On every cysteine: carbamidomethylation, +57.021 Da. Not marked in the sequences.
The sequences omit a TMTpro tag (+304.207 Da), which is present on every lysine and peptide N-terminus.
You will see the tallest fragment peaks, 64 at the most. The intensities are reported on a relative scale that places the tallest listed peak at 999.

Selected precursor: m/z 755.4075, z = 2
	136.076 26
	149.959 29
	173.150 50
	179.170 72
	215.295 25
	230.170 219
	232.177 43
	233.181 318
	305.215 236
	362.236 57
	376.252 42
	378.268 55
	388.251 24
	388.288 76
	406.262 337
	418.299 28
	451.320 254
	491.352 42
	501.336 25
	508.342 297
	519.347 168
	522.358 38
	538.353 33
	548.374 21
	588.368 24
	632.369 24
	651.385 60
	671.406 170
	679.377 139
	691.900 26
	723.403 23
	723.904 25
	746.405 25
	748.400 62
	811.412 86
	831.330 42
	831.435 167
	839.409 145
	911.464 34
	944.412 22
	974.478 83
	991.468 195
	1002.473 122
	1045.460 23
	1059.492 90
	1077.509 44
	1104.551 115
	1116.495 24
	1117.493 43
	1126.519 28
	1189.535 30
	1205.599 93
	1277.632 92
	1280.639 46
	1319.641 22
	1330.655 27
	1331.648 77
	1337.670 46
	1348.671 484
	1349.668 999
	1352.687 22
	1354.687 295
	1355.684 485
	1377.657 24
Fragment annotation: 136.076 is immonium Y, 305.215 is tag ion, 378.268 is a1, 406.262 is b1, 451.320 is y1, 491.352 is a2, 501.336 is b2-H2O, 508.342 is y2, 519.347 is b2, 651.385 is a3, 671.406 is y3, 679.377 is b3, 746.405 is precursor-H2O^2, 811.412 is a4, 831.435 is y4, 839.409 is b4, 974.478 is a5, 991.468 is y5, 1002.473 is b5, 1059.492 is b6, 1104.551 is y6
Sequences that fit:
#1 TLCCYGK, probability 0.99
Monoisotopic mass: 1508.7977 Da
Explained intensity: 40%
Cleavages seen: 6 of 6
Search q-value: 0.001

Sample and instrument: Species of origin: Homo sapiens. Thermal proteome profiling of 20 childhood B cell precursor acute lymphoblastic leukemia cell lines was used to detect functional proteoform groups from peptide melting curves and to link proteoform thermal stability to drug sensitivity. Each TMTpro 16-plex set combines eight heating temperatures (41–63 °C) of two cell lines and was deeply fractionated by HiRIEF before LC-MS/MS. Sample conditions: material: cells; health: childhood B cell precursor acute lymphoblastic leukemia; extract: soluble protein after heat treatment; fraction: 56. The protease here was trypsin. MS/MS on Q Exactive HF, fragmentation by HCD.